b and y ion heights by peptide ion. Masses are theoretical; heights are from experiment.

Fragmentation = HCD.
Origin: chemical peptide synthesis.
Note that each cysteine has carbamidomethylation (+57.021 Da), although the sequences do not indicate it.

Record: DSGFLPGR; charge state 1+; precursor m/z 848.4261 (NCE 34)
175.119 100 y1
260.088 13 b3
329.193 61 y3
407.156 39 b4
442.277 10 y4
520.240 7 b5
733.399 24 y7

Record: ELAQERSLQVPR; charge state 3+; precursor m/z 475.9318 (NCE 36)
136.589 1 y2^2
175.119 19 y1
243.134 5 b2
272.172 42 y2
371.240 14 y3
428.262 18 y7^2
464.248 1 b8^2
492.783 35 y8^2
499.299 23 y4
556.812 39 y9^2
592.331 100 y10^2
612.383 7 y5
648.873 8 y11^2
699.415 14 y6

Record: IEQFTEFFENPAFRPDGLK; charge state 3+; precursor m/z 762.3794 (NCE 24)
147.113 3 y1
243.134 59 b2
260.197 1 y2
317.218 13 y3
343.203 2 y6^2
371.193 43 b3
500.782 6 y9^2
518.261 11 b4
529.298 4 y5
557.804 10 y10^2
619.309 5 b5
622.325 16 y11^2
685.399 2 y6
695.859 37 y12^2
748.351 5 b6
769.394 63 y13^2
832.468 2 y7
833.915 49 y14^2
884.439 100 y15^2
895.420 3 b7
957.973 98 y16^2
1000.557 7 y9
1022.002 91 y17^2
1070.013 2 b18^2
1086.523 26 y18^2
1114.600 3 y10
1243.643 2 y11
1390.711 2 y12

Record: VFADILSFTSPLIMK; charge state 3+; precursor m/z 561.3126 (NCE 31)
147.113 26 y1
247.144 100 b2
278.153 42 y2
301.191 6 y5^2
318.181 8 b3
391.237 21 y3
433.208 30 b4
504.321 5 y4
546.292 21 b5
601.374 57 y5
659.376 5 b6
688.406 24 y6
789.454 28 y7
936.522 14 y8
1023.554 31 y9
1136.638 7 y10

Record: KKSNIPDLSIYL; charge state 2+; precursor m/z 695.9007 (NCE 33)
132.102 10 y1
257.197 7 b2
295.165 100 y2
344.229 2 b3
392.222 2 b7^2
408.249 1 y3
448.764 3 b8^2
458.272 3 b4
492.280 16 b9^2
495.281 1 y4
548.822 9 b10^2
571.356 39 b5
630.353 4 b11^2
668.409 2 b6
783.436 5 b7
820.445 3 y7
896.520 5 b8
983.552 22 b9
1096.636 26 b10
1259.699 1 b11

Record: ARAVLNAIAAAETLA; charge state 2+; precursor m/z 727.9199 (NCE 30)
203.139 22 y2
304.187 9 y3
348.711 12 b7^2
398.251 5 b4
405.253 34 b8^2
433.229 3 y4
440.772 100 b9^2
476.290 85 b10^2
511.335 4 b5
511.809 39 b11^2
576.330 13 b12^2
625.378 8 b6
626.854 21 b13^2
683.396 3 b14^2
696.415 27 b7
809.499 52 b8
880.536 47 b9
951.573 59 b10
1022.611 35 b11
1151.653 32 b12
1252.701 19 b13